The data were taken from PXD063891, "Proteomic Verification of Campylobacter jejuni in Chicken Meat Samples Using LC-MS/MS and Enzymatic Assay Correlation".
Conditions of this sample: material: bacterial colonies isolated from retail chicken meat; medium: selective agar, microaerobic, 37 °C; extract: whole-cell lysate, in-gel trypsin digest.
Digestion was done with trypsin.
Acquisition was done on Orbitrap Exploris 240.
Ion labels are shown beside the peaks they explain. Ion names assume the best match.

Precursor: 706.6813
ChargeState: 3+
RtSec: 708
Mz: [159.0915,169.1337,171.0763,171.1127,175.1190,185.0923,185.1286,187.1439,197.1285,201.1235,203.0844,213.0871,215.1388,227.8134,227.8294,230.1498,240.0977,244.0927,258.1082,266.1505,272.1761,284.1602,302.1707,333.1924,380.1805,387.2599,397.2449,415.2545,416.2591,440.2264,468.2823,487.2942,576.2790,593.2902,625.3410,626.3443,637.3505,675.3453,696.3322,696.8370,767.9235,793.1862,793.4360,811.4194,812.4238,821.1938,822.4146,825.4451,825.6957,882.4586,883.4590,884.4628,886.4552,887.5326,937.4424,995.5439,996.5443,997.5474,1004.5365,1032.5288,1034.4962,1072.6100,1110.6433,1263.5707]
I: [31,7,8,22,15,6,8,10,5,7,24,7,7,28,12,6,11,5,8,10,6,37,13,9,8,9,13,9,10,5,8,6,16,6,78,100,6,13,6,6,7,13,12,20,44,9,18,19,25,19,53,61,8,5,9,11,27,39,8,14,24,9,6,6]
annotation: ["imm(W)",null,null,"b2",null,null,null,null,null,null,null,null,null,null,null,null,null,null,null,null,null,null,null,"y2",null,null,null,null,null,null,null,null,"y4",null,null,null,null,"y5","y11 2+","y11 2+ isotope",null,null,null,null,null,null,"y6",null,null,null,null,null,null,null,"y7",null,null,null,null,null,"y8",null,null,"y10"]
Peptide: AVEQWLKDNPDFVDQWK
Probability correct: 90%
Monoisotopic mass: 2117.0218 Da
Intensity explained: 15%
Bond coverage: 9 of 16
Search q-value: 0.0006
Probable co-eluting peptide: LSTIIAWPAPNAR (2+, m/z 705.40): y1 175.1190, b2 201.1235, b3 302.1707, b4 415.2545, y6 625.3410, y7 811.4194, y8 882.4586, y9 995.5439